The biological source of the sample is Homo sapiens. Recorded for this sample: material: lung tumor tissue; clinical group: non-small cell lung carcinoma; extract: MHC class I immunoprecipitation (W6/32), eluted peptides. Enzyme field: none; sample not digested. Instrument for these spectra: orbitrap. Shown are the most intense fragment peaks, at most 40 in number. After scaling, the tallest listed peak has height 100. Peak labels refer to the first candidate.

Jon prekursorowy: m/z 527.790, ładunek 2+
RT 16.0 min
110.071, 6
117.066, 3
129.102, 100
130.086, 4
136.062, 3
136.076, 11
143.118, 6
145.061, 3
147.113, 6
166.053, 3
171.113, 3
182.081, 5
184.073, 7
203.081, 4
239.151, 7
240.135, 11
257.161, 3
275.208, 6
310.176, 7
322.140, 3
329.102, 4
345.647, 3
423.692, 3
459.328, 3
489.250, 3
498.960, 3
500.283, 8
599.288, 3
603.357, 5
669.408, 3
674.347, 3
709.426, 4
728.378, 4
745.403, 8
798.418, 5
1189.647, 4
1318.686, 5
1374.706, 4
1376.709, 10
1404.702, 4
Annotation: Y immonium (136.076), y1 (182.081), b2-H2O (239.151), b2-NH3 (240.135), b2 (257.161), y2 (310.176), y5 (599.288), b7-NH3 (728.378), b7 (745.403), y7 (798.418)
Interpretation: KQKATGMKY, probability 0.99
Modifications: none
Elemental formula: C46H79N13O13S
Bond coverage: 4 of 8
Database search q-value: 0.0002
Source protein: Phosphatidylinositol 3,4,5-trisphosphate 5-phosphatase 1 (INPP5D, Q92835)
Protein positions: 658-666
Taxon: Homo sapiens
Measured neutral mass: 1053.565 Da
Order not fixed by the main ion series: K1-Q2, K3-A4, T5-M7